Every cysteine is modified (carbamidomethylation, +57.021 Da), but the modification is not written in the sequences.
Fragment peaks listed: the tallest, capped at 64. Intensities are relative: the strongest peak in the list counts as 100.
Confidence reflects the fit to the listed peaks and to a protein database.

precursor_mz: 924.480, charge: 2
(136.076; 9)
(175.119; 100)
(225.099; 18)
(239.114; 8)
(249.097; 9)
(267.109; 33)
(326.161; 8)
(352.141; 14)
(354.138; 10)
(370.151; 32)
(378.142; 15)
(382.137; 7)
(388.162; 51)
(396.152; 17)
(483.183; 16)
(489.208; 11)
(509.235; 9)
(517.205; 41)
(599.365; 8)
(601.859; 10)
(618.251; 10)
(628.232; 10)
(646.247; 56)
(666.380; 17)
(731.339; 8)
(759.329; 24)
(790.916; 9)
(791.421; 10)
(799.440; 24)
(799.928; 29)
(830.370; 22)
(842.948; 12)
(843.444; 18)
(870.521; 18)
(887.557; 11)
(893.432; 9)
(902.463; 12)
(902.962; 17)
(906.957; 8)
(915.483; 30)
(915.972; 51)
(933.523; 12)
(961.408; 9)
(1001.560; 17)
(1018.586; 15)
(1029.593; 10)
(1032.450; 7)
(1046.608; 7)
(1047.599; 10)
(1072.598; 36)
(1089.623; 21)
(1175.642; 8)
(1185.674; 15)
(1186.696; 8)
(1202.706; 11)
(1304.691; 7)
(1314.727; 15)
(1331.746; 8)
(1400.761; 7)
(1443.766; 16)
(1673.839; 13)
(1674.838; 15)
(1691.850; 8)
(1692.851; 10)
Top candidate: YSHEEIAMATVTALRR
Confidence in the match: 99%
Next best: none in contention
Elemental formula: C79H130N24O25S | Bonds covered: 10 of 15 | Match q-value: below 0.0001 | Protein's organism: Felis catus | Order not shown by the fragments: T10-R15
Fragment ions:
ion	m/z
immonium Y	136.076
y1+	175.119
int(SH)	225.099
int(HE-CO)	239.114
int(HE-H2O)	249.097
int(HE)	267.109
b3-H2O+	370.151
int(HEE-H2O)	378.142
b3+	388.162
int(HEE)	396.152
int(SHEE)	483.183
a4+	489.208
int(HEEI)	509.235
b4+	517.205
y5-NH3+	599.365
y11++	601.859
a5+	618.251
b5-H2O+	628.232
b5+	646.247
y12++	666.380
a6+	731.339
b6+	759.329
y14-NH3++	790.916
y14-NH3++ M+1	791.421
y14++	799.440
b7+	830.370
y15++	842.948
y15++ M+1	843.444
y8-NH3+	870.521
prec-H2O++	915.483
prec-NH3++	915.972
b8+	961.408
y9-NH3+	1001.560
y9+	1018.586
b9+	1032.450
y10-NH3+	1072.598
y10+	1089.623
y11-NH3+	1185.674
y11+	1202.706
y12-NH3+	1314.727
y12+	1331.746
y13-NH3+	1443.766
b15+	1673.839
b15+ M+1	1674.838

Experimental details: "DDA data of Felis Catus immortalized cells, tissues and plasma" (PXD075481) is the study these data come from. Source species: Felis catus. Conditions of this sample: material: brain tissue; health: healthy. Cleaved with trypsin. Run on Q Exactive HF, fragmented with HCD.